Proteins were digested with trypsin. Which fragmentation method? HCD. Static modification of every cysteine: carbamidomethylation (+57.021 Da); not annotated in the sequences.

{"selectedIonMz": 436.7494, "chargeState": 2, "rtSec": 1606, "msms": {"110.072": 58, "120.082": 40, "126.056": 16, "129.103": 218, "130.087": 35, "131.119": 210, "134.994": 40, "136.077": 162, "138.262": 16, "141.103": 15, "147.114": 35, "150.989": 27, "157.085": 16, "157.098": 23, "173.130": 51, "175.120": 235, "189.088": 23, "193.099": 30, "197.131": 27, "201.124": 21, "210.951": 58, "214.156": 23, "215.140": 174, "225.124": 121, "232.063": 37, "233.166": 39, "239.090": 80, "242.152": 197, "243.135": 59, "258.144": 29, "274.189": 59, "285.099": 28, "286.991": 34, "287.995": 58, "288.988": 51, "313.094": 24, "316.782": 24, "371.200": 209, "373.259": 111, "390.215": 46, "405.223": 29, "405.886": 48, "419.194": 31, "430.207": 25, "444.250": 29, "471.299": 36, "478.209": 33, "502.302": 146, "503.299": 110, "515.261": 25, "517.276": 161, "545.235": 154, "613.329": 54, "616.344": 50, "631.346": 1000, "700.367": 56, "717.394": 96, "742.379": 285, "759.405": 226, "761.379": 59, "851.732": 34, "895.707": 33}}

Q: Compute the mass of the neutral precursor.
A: The calculation (m/z − 1.00728) × 2 returns 871.484 Da.

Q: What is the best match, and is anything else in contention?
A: {"LQEEVVR": "99%"}

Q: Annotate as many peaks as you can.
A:
mz,ion
175.120,y1
214.156,a2
225.124,b2-NH3
242.152,b2
274.189,y2
371.200,y6-H2O++
373.259,y3
502.302,y4
613.329,y5-H2O
631.346,y5
742.379,y6-NH3
759.405,y6

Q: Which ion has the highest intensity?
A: m/z: 631.346 | Ion: y5 | Description: the last 5 residues (EEVVR), charge 1+

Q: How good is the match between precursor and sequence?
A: With a calculated m/z of 436.7454, the error comes to +9.1 ppm.

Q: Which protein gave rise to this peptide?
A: Ras GTPase-activating-like protein IQGAP3 (IQGAP3, Q86VI3), residues 877 to 883.